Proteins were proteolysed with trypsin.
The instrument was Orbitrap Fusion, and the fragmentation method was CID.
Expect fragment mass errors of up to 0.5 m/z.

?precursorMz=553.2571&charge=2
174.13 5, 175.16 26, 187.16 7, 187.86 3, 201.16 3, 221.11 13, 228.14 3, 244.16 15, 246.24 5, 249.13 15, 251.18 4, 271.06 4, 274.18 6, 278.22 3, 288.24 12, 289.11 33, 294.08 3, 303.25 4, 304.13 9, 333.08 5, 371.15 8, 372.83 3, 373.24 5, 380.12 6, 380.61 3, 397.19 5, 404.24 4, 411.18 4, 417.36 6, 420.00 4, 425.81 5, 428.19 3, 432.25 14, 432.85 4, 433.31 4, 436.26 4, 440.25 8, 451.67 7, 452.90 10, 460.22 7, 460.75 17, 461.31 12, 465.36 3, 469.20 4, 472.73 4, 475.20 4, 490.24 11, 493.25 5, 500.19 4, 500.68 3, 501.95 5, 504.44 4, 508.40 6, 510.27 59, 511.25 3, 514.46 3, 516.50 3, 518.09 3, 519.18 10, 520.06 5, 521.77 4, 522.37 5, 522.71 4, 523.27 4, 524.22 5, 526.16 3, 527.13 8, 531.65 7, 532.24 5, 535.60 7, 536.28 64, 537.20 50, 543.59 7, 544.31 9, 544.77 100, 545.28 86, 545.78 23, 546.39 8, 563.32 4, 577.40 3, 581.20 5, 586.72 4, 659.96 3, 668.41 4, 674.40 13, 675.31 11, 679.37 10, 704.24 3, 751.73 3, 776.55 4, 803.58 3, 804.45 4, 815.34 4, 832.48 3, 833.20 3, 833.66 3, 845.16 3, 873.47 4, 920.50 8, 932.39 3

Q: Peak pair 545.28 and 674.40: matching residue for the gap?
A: Delta = 129.12; match: glutamate (E) (residue mass 129.04).

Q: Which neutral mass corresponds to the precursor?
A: 1104.500 Da = 2 × (m/z − 1.00728).

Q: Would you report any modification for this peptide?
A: No, none.

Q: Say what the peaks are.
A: y1+ 175.16, y5+ 545.28, y6+ 674.40, y8+ 832.48, b2+ 187.16, b3+ 274.18, y4+ or b5+ 432.25, precursor-H2O++ 544.31

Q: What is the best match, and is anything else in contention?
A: GESGTEIEGAR
Chance of being right: 0.99
Other candidates: nothing close